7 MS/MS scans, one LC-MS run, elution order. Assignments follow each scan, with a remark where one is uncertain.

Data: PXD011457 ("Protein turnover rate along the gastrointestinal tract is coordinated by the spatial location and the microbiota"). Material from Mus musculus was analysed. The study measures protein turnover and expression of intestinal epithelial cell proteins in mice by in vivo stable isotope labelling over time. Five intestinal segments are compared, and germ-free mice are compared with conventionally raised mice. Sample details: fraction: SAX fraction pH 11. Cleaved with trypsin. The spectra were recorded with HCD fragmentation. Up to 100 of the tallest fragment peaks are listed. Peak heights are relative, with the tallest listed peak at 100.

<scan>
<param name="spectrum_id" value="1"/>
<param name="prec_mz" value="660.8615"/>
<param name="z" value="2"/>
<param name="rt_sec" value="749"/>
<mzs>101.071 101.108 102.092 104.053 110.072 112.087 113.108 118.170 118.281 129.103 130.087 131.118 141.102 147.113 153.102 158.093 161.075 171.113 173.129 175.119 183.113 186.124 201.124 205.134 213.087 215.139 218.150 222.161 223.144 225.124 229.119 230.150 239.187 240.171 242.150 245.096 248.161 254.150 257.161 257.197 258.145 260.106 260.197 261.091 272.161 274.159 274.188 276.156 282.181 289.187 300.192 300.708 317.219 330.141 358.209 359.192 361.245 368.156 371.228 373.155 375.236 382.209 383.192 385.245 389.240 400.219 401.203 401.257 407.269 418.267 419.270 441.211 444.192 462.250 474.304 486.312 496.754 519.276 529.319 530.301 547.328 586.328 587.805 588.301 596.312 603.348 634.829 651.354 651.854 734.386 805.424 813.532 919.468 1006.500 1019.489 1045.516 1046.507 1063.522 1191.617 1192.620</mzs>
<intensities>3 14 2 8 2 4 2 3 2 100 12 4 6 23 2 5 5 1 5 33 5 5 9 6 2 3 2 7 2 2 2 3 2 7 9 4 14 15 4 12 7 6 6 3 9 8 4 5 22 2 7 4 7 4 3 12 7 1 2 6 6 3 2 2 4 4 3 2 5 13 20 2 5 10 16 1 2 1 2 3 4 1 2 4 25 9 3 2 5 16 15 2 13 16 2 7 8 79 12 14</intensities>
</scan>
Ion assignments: 175.12 y1 +R; 274.19 y2 +V; 375.24 y3 +T; 474.30 y4 +V; 603.35 y5 +E; 734.39 y6 +M; 805.42 y7 +A; 919.47 y8 +N; 1006.50 y9 +S; 1063.52 y10 +G; 1191.62 y11 +K; 596.31 y11++; 257.20 b2 +KK; 586.33 b6; 359.19 b7++ +M; 158.09 y1-NH3; 257.16 y2-NH3; 358.21 y3-NH3; 1045.52 y10-H2O; 239.19 b2-H2O; 240.17 b2-NH3; 101.11 a1; 651.35 precursor-H2O++; 173.13 internal VT-CO; 183.11 internal VT-H2O; 186.12 internal KG; 201.12 internal VT; 229.12 internal EV; 261.09 internal ME; 282.18 internal VTV-H2O; 300.19 internal VTV; 330.14 internal GSNA; 104.05 immonium M; 112.09 immonium R-NH3; 651.85 precursor-H2O++ 13C; 1192.62 y11 13C
First choice: KKGSNAMEVTVR selected as M+1
Assignment confidence: 99%
Modified residues: none
Calculated monoisotopic mass: 1318.7027 Da
Bonds covered: 11 of 11

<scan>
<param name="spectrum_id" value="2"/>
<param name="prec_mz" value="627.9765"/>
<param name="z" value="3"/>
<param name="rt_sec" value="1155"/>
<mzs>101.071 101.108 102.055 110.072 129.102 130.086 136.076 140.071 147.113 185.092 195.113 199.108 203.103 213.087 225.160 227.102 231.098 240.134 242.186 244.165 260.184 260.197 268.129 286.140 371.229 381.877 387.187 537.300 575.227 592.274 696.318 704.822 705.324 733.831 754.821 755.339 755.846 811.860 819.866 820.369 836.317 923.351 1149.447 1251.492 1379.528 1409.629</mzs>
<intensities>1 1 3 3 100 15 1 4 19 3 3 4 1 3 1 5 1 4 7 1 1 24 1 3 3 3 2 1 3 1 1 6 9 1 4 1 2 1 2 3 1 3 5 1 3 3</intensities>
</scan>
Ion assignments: 147.11 y1 +K; 260.20 y2 +L; 704.82 y12++; 755.34 y13++ +T; 819.87 y14++ +E; 242.19 b2 +IK; 371.23 b3 +E; 129.10 y1-H2O; 130.09 y1-NH3; 705.32 y6-H2O; 225.16 b2-NH3; 101.11 immonium K; 102.06 immonium E; 755.85 y13++ 13C; 820.37 y14++ 13C
First choice: IKETPESSERTC(cam)SDLK selected as M+2
Assignment confidence: 90%
Modified residues: carbamidomethylation on C12
Calculated monoisotopic mass: 1878.8993 Da
Bonds covered: 5 of 15

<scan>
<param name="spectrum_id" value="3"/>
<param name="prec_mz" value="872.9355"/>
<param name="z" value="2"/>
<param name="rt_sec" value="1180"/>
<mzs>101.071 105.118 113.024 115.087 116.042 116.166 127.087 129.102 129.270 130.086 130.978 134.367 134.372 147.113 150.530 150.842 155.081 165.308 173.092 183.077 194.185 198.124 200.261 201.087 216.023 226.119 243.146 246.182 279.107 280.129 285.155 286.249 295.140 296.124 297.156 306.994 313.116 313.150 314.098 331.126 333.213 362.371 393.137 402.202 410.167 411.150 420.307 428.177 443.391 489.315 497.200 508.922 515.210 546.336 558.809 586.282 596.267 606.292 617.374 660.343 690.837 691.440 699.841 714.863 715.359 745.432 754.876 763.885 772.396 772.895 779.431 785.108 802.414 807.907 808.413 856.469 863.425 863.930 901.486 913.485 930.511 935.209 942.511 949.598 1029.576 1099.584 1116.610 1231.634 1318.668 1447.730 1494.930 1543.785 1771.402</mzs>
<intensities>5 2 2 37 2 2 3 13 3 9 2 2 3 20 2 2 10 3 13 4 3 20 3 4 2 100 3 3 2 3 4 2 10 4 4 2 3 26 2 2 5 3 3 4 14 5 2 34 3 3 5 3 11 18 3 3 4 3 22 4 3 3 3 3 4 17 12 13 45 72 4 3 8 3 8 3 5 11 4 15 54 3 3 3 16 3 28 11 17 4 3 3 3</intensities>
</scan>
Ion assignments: 147.11 y1 +K; 246.18 y2 +V; 333.21 y3 +S; 489.32 y4 +R; 546.34 y5 +G; 617.37 y6 +A; 745.43 y7 +Q; 930.51 y9 +GQ; 1029.58 y10 +V; 1116.61 y11 +S; 558.81 y11++; 1231.63 y12 +D; 1318.67 y13 +S; 1543.79 y15 +PQ; 772.40 y15++; 807.91 y16++ +A; 201.09 b2 +EA; 129.10 y1-H2O; 130.09 y1-NH3; 856.47 y8-NH3; 913.49 y9-NH3; 1099.58 y11-NH3; 714.86 y14-H2O++; 715.36 y14-NH3++; 763.89 y15-NH3++; 183.08 b2-H2O; 280.13 b3-H2O; 173.09 a2; 863.43 precursor-H2O++; 863.93 precursor-NH3++; 198.12 internal PQ-CO; 226.12 internal PQ; 285.16 internal VGQ; 295.14 internal PQS-H2O; 297.16 internal APQ; 313.12 internal QSD-H2O; 313.15 internal PQS; 331.13 internal QSD; 428.18 internal PQSD; 515.21 internal PQSDS; 101.07 immonium Q; 772.90 y15++ 13C; 808.41 y16++ 13C
First choice: EAPQSDSVGQQAGRSVK selected as M+1
Assignment confidence: 99%
Modified residues: none
Calculated monoisotopic mass: 1742.8547 Da
Bonds covered: 14 of 16

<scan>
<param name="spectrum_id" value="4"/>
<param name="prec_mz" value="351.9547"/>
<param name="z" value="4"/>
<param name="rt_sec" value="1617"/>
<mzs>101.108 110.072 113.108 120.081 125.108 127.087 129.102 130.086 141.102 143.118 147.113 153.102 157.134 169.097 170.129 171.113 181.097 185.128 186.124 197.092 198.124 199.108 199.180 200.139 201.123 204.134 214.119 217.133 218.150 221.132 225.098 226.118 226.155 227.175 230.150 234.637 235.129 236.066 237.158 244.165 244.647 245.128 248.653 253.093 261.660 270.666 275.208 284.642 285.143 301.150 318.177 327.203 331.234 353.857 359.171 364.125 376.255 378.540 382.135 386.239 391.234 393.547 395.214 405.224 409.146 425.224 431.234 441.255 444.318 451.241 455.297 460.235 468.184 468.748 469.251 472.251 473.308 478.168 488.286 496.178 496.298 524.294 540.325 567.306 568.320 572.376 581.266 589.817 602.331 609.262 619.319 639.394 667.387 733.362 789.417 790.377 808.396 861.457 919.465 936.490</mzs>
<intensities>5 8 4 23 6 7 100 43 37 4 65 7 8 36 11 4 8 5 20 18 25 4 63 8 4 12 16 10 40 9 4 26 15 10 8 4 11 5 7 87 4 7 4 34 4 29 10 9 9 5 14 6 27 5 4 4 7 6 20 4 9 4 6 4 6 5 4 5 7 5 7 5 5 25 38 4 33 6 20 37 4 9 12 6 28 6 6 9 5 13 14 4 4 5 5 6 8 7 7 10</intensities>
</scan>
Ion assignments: 147.11 y1 +K; 204.13 y2 +G; 318.18 y3 +N; 789.42 y7; 395.21 y7++; 936.49 y8 +F; 468.75 y8++; 171.11 b1 +(cam)-L; 129.10 y1-H2O; 130.09 y1-NH3; 186.12 y2-H2O; 301.15 y3-NH3; 919.47 y8-NH3; 460.24 y8-NH3++; 226.16 b4-H2O++; 143.12 a1; 101.11 immonium K; 120.08 immonium F
First choice: (cam)-LIGKFTRVDNGK
Assignment confidence: 40%
Not ruled out: LIGK(cam)FTRVDNGK [35%]; something else [25%]
Localization is not certain.

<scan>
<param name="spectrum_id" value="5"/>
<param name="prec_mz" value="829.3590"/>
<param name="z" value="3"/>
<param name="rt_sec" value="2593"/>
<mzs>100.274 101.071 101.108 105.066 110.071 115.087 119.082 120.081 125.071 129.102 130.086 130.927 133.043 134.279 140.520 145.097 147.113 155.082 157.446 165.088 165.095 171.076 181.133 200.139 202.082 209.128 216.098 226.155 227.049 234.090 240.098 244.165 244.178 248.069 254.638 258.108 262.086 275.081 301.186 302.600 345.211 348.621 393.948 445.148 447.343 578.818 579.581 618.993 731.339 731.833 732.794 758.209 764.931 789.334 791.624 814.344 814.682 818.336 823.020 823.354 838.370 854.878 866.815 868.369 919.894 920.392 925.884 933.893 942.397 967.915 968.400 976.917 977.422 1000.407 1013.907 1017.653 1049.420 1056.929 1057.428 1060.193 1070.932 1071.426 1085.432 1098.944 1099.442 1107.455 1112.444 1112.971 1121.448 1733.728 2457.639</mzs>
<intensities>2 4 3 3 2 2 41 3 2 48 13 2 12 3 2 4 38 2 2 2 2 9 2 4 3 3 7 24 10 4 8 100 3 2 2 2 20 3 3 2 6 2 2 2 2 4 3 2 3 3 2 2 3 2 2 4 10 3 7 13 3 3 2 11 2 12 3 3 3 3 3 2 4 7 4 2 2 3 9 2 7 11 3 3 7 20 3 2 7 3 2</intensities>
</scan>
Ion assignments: 147.11 y1 +K; 244.17 y2 +P; 345.21 y3 +T; 262.09 b2 +TC(cam); 731.34 b12++; 868.37 b14++ +C(cam)N; 933.89 b15++ +M; 1013.91 b16++ +C(cam); 1070.93 b17++ +N; 1121.45 b18++ +T; 129.10 y1-H2O; 130.09 y1-NH3; 226.16 y2-H2O; 445.15 b4-H2O; 1112.44 b18-H2O++; 234.09 a2; 823.02 precursor-H2O+++; 823.35 precursor-NH3+++; 101.11 immonium K; 133.04 immonium C(cam); 1071.43 b17++ 13C
First choice: TC(cam)SNVNWARRSEC(cam)NMC(cam)NTPK selected as M+1
Assignment confidence: 90%
Modified residues: carbamidomethylation on C2, carbamidomethylation on C13 and carbamidomethylation on C16
Calculated monoisotopic mass: 2484.0515 Da
Bonds covered: 8 of 19

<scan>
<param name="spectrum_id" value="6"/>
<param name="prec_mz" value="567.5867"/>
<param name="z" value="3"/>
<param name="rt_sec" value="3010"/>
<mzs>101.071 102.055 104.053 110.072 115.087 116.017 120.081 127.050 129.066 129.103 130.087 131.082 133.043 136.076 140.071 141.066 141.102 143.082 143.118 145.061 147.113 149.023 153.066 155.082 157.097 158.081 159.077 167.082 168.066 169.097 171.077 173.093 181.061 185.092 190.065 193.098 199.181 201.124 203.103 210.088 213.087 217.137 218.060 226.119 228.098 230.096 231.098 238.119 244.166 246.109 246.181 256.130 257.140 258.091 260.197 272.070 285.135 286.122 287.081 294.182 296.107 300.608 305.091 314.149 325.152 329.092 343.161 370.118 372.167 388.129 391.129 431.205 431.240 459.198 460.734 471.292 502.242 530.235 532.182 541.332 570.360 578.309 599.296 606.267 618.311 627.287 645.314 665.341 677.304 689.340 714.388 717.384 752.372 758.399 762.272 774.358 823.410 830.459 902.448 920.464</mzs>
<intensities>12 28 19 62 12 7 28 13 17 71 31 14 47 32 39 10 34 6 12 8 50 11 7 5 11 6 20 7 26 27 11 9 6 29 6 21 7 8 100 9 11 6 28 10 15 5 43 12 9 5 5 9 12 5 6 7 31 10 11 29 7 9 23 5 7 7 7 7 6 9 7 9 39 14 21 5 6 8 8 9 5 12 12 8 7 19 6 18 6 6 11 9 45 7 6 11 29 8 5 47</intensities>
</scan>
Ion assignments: 147.11 y1 +K; 294.18 y2 +F; 431.24 y3 +H; 578.31 y4 +F; 665.34 y5 +S; 752.37 y6 +S; 823.41 y7 +A; 920.46 y8 +P; 460.73 y8++; 231.10 b2 +TE; 391.13 b3 +C(cam); 129.10 y1-H2O; 130.09 y1-NH3; 902.45 y8-H2O; 213.09 b2-H2O; 762.27 b8-H2O; 203.10 a2; 228.10 internal GST-H2O; 238.12 internal SPA-H2O; 246.11 internal GST; 256.13 internal SPA; 287.08 internal C(cam)GS-H2O; 305.09 internal C(cam)GS; 343.16 internal TGSP; 372.17 internal SFH; 459.20 internal SSFH; 627.29 internal PASSFH; 102.06 immonium E; 110.07 immonium H; 120.08 immonium F; 133.04 immonium C(cam)
First choice: TEC(cam)GSTGSPASSFHFK selected as M+1
Assignment confidence: 99%
Modified residues: carbamidomethylation on C3
Calculated monoisotopic mass: 1698.7308 Da
Bonds covered: 10 of 15

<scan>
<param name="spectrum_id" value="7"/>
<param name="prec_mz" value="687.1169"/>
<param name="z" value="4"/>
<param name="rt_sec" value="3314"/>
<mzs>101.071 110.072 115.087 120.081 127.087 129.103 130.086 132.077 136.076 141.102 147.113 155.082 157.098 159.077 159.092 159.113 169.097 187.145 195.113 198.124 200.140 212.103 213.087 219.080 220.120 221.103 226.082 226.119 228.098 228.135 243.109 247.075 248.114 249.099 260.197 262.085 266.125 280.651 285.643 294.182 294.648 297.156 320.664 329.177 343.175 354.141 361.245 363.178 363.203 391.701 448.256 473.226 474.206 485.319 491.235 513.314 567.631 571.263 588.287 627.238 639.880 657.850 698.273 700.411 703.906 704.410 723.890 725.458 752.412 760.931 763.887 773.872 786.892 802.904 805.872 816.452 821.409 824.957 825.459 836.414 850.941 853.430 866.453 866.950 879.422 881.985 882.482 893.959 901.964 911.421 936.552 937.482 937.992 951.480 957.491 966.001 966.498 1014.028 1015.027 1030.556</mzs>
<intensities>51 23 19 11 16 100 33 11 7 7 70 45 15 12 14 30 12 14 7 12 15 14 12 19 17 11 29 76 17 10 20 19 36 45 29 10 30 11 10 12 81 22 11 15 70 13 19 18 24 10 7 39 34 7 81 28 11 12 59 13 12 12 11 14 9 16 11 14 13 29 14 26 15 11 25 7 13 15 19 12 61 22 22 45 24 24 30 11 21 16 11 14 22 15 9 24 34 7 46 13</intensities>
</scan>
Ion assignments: 147.11 y1 +K; 260.20 y2 +L; 361.25 y3 +T; 725.46 y7; 936.55 y10 +PGG; 639.88 y13++ +VRS; 703.91 y14++ +Q; 760.93 y15++ +N; 824.96 y16++ +Q; 881.99 y17++ +N; 266.13 b2 +QH; 363.18 b3 +P; 491.24 b4 +Q; 588.29 b5 +P; 294.65 b5++; 343.18 b6++ +P; 391.70 b7++ +P; 853.43 b8 +A; 866.45 b25+++; 129.10 y1-H2O; 130.09 y1-NH3; 752.41 y15-NH3++; 816.45 y16-NH3++; 248.11 b2-H2O; 249.10 b2-NH3; 473.23 b4-H2O; 474.21 b4-NH3; 571.26 b5-NH3; 285.64 b5-H2O++; 101.07 a1; 127.09 internal PG-CO; 141.10 internal PA-CO; 155.08 internal PG; 169.10 internal PA; 195.11 internal PP; 198.12 internal PQ-CO; 200.14 internal QV-CO; 212.10 internal PGG; 226.12 internal PQ; 228.14 internal QV; 243.11 internal QN; 297.16 internal PAQ; 363.20 internal PPPA; 110.07 immonium H; 704.41 y14++ 13C; 825.46 y16++ 13C; 882.48 y17++ 13C
First choice: QHPQPPPAQNQNQVRSPGGPGPLTLK selected as M+2
Assignment confidence: 95%
Modified residues: none
Calculated monoisotopic mass: 2742.4314 Da
Bonds covered: 17 of 25